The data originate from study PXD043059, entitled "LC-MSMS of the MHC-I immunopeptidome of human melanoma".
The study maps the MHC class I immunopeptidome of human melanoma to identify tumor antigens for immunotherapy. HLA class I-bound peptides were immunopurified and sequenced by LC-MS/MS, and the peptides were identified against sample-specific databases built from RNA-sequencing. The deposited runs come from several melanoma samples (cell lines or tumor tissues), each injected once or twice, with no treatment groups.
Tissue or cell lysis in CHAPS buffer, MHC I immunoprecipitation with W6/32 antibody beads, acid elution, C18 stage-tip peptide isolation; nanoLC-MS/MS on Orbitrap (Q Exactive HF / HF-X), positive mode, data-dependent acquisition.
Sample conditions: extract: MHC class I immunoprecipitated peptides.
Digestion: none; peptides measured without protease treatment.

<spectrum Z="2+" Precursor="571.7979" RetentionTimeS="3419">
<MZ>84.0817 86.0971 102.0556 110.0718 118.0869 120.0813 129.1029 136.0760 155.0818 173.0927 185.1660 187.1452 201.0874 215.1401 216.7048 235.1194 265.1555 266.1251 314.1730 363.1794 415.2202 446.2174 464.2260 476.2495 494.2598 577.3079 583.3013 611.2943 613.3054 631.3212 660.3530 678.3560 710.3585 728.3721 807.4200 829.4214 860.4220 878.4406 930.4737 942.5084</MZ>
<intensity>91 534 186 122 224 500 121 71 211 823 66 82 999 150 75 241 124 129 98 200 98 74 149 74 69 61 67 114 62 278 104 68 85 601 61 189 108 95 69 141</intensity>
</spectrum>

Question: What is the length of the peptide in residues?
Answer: Peptide length = 10 residues.

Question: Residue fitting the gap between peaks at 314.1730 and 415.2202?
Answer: gap=101.0472; residue=threonine (T); residue mass=101.0477

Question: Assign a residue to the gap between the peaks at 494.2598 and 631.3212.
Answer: Gap 137.0614: histidine (H), residue mass 137.0589.

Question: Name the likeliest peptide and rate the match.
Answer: AELTPHQTFV 99%

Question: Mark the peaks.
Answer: 201.0874 is b2+, 173.0927 is a2+, 728.3721 is y6+, 86.0971 is immonium L/I, 120.0813 is immonium F, 631.3212 is y5+, 235.1194 is int. PH, 118.0869 is y1+, 363.1794 is int. PHQ, 829.4214 is y7+, 102.0556 is immonium E, 215.1401 is int. LT, 464.2260 is int. TPHQ, 942.5084 is y8+, 266.1251 is int. HQ, 265.1555 is y2+, 110.0718 is immonium H, 611.2943 is int. PHQTF, 860.4220 is b8-H2O+, 314.1730 is b3+, 415.2202 is b4+, 878.4406 is b8+, 710.3585 is y6-H2O+, 187.1452 is int. LT-CO, 476.2495 is y4-H2O+, 494.2598 is y4+, 613.3054 is y5-H2O+

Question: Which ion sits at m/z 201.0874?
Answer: m/z 201.0874, ion b2+, the first 2 residues (AE), charge 1+.

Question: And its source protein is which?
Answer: Dolichyl-diphosphooligosaccharide--protein glycosyltransferase subunit 2 (RPN2, P04844), residues 427 to 436.